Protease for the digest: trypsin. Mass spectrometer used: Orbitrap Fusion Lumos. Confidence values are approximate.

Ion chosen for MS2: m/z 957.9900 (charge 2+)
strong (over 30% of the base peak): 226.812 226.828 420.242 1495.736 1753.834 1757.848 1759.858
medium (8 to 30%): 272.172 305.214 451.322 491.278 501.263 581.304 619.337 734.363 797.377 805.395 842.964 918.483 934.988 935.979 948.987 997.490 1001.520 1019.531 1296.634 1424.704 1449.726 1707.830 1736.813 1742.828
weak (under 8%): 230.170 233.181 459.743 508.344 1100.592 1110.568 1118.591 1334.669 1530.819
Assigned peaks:
581.30	y(5)
797.38	y(7) +SE
997.49	y(9) +TV
1110.57	y(10) +L
1296.63	y(12) +S(+27.99)A
1424.70	y(13) +Q
1495.74	y(14) +A
420.24	b(1) +(+304.21)-D
491.28	b(2) +A
619.34	b(3) +Q
734.36	b(4) +S(+27.99)
805.40	b(5) +A
918.48	b(6) +L
1019.53	b(7) +T
1118.59	b(8) +V
1334.67	b(10) +SE
1001.52	b(7)-H2O
1100.59	b(8)-H2O
948.99	parent-H2O^2
305.21	whole tag
Ranked matches:
1. (+304.21)-DAQS(+27.99)ALTVSETTFGR: 90%
Modified residues: a TMTpro tag on the N-terminus and formylation on S4 | Calculated mass: 1913.9655 Da | Precursor error: -0.0 ppm | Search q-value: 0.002